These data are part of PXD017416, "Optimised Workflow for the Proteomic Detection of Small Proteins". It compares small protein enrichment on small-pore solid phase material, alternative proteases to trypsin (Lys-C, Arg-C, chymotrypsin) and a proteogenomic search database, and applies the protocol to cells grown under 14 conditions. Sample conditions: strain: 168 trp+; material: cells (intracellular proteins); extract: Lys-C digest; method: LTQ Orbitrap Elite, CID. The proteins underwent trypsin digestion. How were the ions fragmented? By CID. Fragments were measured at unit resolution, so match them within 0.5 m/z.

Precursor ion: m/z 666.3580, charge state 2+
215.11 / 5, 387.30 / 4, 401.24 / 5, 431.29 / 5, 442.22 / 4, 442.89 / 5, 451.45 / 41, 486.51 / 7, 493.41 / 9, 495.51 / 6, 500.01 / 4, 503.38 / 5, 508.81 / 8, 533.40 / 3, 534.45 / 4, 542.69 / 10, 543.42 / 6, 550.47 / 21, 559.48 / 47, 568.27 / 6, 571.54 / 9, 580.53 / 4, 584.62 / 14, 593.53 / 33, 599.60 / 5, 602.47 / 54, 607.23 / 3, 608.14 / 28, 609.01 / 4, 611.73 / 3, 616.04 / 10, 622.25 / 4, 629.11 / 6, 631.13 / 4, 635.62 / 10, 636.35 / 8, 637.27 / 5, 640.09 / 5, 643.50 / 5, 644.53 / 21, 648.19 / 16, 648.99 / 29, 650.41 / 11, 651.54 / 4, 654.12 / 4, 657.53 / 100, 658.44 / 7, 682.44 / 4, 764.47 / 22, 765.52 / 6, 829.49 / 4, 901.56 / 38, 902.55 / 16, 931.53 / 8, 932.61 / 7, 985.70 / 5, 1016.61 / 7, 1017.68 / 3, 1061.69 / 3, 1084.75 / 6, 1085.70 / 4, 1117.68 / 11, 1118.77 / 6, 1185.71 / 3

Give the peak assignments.
503.38,y(4)
650.41,y(5) +F
764.47,y(6) +N
901.56,y(7) +H
451.45,y(7)(2+)
1016.61,y(8) +D
508.81,y(8)(2+)
1117.68,y(9) +T
559.48,y(9)(2+)
616.04,y(10)(2+) +L
215.11,b(2) +TL
431.29,b(4) +TD
568.27,b(5) +H
682.44,b(6) +N
829.49,b(7) +F
985.70,b(8) +R
493.41,b(8)(2+)
1084.75,b(9) +V
1185.71,b(10) +T
593.53,b(10)(2+)
550.47,y(9)-H2O(2+) or b(5)-H2O
657.53,precursor-H2O(2+)
651.54,y(5) 13C
765.52,y(6) 13C
902.55,y(7) 13C
1017.68,y(8) 13C
1085.70,b(9) 13C
1118.77,y(9) 13C

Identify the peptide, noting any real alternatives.
TLTDHNFRVTK
P(correct): 0.99

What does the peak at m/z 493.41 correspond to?
Identity of m/z 493.41: b(8)(2+) - the first 8 residues (TLTDHNFR), charge 2+.